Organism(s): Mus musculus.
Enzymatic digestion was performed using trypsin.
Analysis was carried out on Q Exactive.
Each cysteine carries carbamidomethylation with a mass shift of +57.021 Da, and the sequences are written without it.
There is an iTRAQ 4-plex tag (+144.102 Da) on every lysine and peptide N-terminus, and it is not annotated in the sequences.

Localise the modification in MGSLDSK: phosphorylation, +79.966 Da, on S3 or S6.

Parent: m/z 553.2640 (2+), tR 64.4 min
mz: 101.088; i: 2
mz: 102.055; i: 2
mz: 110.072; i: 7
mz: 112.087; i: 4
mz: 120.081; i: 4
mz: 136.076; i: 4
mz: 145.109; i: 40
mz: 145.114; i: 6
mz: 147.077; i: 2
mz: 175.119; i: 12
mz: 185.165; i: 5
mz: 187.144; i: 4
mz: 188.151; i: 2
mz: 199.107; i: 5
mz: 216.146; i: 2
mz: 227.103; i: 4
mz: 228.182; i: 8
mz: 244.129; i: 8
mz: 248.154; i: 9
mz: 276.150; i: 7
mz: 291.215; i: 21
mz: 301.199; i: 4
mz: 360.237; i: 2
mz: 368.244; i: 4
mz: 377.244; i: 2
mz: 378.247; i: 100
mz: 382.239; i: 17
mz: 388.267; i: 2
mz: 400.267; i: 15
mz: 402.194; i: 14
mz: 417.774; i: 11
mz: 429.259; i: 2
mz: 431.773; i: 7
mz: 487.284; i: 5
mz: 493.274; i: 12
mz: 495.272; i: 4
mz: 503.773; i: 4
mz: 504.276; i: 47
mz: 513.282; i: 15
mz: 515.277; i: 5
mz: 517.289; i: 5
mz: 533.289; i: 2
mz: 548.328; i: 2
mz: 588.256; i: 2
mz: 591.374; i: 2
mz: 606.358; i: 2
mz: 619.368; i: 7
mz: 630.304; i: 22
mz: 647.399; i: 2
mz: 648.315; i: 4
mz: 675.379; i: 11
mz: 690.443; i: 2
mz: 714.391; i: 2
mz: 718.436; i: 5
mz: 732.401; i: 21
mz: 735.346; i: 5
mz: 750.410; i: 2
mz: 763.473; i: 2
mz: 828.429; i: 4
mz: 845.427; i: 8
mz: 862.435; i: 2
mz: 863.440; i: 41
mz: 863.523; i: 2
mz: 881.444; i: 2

The evidence from y2 at 378.247, y3 at 493.274 and y4 at 606.358 fits S3 and not S6. The modification is assigned to S3: MGS[Phospho]LDSK.

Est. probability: 99%
Annotation:
291.215 y1
378.247 y2
493.274 y3
606.358 y4
276.150 b1
360.237 y2-H2O
675.379 y5-H3PO4
732.401 y6-H3PO4
402.194 b3-H3PO4
515.277 b4-H3PO4
630.304 b5-H3PO4
248.154 a1
504.276 precursor-H3PO4^2
145.109 cleaved tag